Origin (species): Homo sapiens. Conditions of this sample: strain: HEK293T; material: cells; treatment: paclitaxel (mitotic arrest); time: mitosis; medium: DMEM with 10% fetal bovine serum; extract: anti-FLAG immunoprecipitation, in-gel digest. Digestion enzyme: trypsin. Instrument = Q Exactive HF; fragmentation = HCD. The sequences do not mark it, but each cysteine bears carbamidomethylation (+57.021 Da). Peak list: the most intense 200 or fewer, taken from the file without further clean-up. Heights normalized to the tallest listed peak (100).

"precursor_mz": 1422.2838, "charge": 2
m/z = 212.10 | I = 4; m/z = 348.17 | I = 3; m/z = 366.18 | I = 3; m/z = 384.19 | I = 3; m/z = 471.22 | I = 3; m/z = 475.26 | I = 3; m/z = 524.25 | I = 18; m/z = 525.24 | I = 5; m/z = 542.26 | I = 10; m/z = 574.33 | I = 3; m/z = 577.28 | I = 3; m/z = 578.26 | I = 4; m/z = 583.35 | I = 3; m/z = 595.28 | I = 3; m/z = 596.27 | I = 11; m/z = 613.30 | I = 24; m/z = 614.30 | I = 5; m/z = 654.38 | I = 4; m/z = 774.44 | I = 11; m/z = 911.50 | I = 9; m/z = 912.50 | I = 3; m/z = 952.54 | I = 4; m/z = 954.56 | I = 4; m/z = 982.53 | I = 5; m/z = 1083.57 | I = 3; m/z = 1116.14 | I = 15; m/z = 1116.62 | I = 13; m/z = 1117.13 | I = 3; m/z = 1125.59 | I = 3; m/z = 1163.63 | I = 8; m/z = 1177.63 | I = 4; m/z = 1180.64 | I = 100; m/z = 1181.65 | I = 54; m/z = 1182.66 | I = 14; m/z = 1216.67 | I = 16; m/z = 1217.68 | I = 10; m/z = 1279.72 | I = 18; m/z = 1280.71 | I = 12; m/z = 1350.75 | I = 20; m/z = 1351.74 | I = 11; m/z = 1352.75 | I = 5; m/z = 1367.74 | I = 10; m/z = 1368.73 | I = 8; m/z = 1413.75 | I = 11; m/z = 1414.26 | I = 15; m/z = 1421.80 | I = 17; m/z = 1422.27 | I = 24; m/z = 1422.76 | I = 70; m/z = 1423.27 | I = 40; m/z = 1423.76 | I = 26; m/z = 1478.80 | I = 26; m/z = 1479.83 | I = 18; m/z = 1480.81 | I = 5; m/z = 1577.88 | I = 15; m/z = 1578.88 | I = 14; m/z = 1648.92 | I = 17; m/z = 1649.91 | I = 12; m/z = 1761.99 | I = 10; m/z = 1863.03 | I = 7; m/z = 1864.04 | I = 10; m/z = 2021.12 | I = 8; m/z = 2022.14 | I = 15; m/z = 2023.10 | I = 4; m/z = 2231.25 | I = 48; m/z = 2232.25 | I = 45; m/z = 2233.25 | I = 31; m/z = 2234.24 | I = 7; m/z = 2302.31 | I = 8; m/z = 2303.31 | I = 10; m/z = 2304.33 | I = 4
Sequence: NPTASAAPLGTTLAVQAVPTAHSIVQATR
Posterior probability: 90%
Could also be: none in contention
Mods: none | Formula: C123H207N37O40 | Cleavages seen: 20 of 28 | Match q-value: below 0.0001 | Organism: Homo sapiens | Order not shown by the fragments: N1-P2, T3-A4, P8-L9, G10-T11, S23-I24, Q26-R29
Peak annotations:
ion	m/z
y11	1180.64
p²⁺ isotope	1422.76
y11 isotope	1181.65
y22	2231.25
y22 isotope	2232.25
p²⁺ 2nd isotope	1423.27
y22 2nd isotope	2233.25
y14	1478.80
b7	613.30
p²⁺	1422.27
y13	1350.75
y12	1279.72
b6-H2O	524.25
y16	1648.92
y15	1577.88
y22²⁺	1116.14
y20 isotope	2022.14
y15 isotope	1578.88
y11 2nd isotope	1182.66
y12 isotope	1280.71
y7	774.44
b7-NH3	596.27
y13 isotope	1351.74
p-NH3²⁺	1413.75
y23 isotope	2303.31
y17	1761.99
y18 isotope	1864.04
b6	542.26
y8	911.50
y11-NH3	1163.63
y20	2021.12
y23	2302.31
y18	1863.03
y22 3rd isotope	2234.24
b7 isotope	614.30
y9	982.53
y13 2nd isotope	1352.75
y23 2nd isotope	2304.33
b2	212.10
b13-H2O	1177.63
b4-H2O	366.18
y5	574.33
b4	384.19
y8 isotope	912.50
y10	1083.57
b5	471.22
b7-H2O	595.28
y4	475.26